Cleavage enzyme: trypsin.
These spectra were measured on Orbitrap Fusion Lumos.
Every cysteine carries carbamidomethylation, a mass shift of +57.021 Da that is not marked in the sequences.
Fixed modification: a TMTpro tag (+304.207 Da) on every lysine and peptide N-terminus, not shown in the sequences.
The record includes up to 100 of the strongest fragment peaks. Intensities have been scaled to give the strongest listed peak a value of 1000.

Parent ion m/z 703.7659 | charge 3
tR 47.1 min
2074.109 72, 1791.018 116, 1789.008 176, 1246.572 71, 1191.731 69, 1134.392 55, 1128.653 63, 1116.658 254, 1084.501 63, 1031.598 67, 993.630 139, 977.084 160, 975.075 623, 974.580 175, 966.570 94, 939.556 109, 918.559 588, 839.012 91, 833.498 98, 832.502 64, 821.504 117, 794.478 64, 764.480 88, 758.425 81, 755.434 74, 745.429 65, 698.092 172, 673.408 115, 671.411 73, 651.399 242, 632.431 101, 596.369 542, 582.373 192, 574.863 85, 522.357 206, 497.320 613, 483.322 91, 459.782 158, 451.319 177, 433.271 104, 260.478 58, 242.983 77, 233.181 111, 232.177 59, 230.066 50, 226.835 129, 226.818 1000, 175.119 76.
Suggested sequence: QKQPTPGIQ(+0.98)AK 99%
Chemical formula: C76[13C]21H164N18[15N]6O26
Monoisotopic mass: 2108.2775 Da
Precursor mass error: -0.8 ppm
Backbone bonds with an ion: 8 of 10
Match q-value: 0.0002
Measured neutral mass: 2108.276 Da
Peak identities:
* 451.32 = y1
* 522.36 = y2
* 651.40 = y3
* 764.48 = y4
* 821.50 = y5
* 918.56 = y6
* 459.78 = y6(2+)
* 1116.66 = y8
* 839.01 = y10(2+)
* 433.27 = b1
* 993.63 = b3
* 497.32 = b3(2+)
* 1191.73 = b5
* 596.37 = b5(2+)
* 673.41 = b7(2+)
* 698.09 = p-NH3(3+)